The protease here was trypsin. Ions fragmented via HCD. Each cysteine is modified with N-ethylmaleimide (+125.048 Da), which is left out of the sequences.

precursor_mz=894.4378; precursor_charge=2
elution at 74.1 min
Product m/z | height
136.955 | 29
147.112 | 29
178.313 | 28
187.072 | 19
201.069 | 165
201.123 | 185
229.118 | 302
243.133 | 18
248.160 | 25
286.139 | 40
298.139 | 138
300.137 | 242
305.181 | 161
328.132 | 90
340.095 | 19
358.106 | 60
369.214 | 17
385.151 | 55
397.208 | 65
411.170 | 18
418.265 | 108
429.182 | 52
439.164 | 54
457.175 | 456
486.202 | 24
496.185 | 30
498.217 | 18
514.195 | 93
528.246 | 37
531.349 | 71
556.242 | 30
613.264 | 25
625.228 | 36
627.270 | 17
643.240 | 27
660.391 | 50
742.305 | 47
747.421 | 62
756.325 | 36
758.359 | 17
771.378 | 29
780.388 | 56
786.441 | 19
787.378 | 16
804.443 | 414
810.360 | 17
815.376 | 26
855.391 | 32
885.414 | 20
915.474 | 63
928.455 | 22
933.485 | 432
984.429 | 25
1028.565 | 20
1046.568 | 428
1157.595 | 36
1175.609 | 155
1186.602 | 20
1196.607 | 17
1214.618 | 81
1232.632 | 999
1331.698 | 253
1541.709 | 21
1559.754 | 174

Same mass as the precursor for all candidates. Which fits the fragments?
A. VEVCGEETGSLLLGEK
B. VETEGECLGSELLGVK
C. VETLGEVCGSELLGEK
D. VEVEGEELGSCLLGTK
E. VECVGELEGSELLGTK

(E)
b and y ions matched to peaks: 10 for A, 4 for B, 4 for C, 9 for D and 22 for E.

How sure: 0.99
Annotation: 147.112 is y1 | 187.072 is int GE | 201.123 is a2 | 229.118 is b2 | 243.133 is int EL | 248.160 is y2 | 286.139 is int VGE | 300.137 is int CV-CO | 305.181 is y3 | 328.132 is int CV | 340.095 is int EC-H2O | 358.106 is int EC | 385.151 is int CVG | 418.265 is y4 | 429.182 is a3 | 439.164 is b3-H2O | 457.175 is b3 | 514.195 is int ECVG | 528.246 is a4 | 531.349 is y5 | 556.242 is b4 | 613.264 is b5 | 660.391 is y6 | 742.305 is b6 | 747.421 is y7 | 771.378 is y14-H2O²⁺ | 780.388 is y14²⁺ | 786.441 is y8-H2O | 804.443 is y8 | 855.391 is b7 | 915.474 is y9-H2O | 933.485 is y9 | 984.429 is b8 | 1028.565 is y10-H2O | 1046.568 is y10 | 1157.595 is y11-H2O | 1175.609 is y11 | 1214.618 is y12-H2O | 1232.632 is y12 | 1331.698 is y13 | 1559.754 is y14